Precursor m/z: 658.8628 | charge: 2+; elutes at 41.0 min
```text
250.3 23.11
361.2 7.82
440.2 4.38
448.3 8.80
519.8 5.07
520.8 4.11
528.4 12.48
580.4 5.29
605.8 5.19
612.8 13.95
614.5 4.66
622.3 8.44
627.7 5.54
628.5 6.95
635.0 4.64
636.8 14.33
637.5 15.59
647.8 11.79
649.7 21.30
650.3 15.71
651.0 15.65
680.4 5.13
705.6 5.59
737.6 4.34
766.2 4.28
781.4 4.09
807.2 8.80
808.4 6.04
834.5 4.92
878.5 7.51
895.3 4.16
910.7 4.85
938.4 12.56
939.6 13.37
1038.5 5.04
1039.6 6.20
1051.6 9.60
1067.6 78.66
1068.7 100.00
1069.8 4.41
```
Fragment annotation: y2 250.3 | b5 580.4 | b8 938.4 | b9 1067.6 | y3-H2O 361.2 | y7-NH3 834.5 | b4-H2O 448.3 | a9 1039.6 | precursor-H2O++ 649.7
Call: R[Label:13C(6)]GVFNVQMEPK[Label:13C(6)] (50%)

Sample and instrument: Sample species: Mus musculus. The sample: strain: TtT/GF; material: cultured cells; silac mix: vehicle (light) and SB431542 TGFβ receptor I inhibitor (heavy); fraction: fraction 14. Protease for the digest: trypsin. Note that the instrument was LTQ Orbitrap. Expect fragment mass errors of up to 0.5 m/z.